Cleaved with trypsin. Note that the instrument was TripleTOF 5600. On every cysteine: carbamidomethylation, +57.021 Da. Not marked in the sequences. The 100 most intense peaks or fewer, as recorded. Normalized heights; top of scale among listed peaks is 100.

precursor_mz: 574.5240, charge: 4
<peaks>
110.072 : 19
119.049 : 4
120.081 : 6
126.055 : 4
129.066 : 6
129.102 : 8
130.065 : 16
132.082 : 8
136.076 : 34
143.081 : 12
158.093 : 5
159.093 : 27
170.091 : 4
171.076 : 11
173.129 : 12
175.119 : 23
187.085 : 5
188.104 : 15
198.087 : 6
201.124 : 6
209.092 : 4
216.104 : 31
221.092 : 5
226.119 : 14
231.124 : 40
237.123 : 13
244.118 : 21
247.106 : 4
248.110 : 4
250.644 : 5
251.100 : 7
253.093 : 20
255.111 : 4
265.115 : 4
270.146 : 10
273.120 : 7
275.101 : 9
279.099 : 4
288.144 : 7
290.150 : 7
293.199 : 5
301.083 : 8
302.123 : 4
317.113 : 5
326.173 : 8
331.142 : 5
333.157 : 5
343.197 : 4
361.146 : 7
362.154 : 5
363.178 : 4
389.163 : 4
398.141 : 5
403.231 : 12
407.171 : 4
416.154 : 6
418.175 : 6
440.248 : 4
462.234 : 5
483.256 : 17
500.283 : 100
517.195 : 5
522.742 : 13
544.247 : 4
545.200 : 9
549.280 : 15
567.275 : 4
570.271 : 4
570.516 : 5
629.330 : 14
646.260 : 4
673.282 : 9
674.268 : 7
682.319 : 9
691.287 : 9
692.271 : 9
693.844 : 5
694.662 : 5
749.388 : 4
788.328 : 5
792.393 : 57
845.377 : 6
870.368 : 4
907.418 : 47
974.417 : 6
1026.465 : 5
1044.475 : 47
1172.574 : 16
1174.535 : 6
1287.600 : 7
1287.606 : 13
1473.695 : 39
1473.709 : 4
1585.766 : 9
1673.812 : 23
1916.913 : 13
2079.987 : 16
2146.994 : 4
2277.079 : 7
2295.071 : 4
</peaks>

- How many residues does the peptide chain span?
  Number of residues: 19.

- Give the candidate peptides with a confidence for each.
  NTYGWSISVDKHDYEPLDR (firm, 99%)

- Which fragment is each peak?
  175.119 y1, 290.150 y2, 403.231 y3, 500.283 y4, 250.644 y4 2+, 629.330 y5, 792.393 y6, 907.418 y7, 1044.475 y8, 522.742 y8 2+, 1172.574 y9, 1287.600 y10, 693.844 y11 2+, 1473.695 y12, 1673.812 y14, 1916.913 y16, 2079.987 y17, 158.093 y1-NH3, 273.120 y2-NH3, 483.256 y4-NH3, 1026.465 y8-H2O, 198.087 b2-H2O, 361.146 b3-H2O, 418.175 b4-H2O, 691.287 b6-H2O, 692.271 b6-NH3, 188.104 a2, 570.271 p-NH3 4+, 2295.071 p, 173.129 internal SI-CO, 201.124 internal SI, 221.092 internal YG, 253.093 internal HD, 279.099 internal DY, 326.173 internal PLD, 331.142 internal GWS, 343.197 internal VDK, 407.171 internal YGW, 416.154 internal HDY, 545.200 internal HDYE, 110.072 imm H, 136.076 imm Y, 159.093 imm W

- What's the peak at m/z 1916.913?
  Identity of m/z 1916.913: y16 - the last 16 residues (GWSISVDKHDYEPLDR), charge 1+.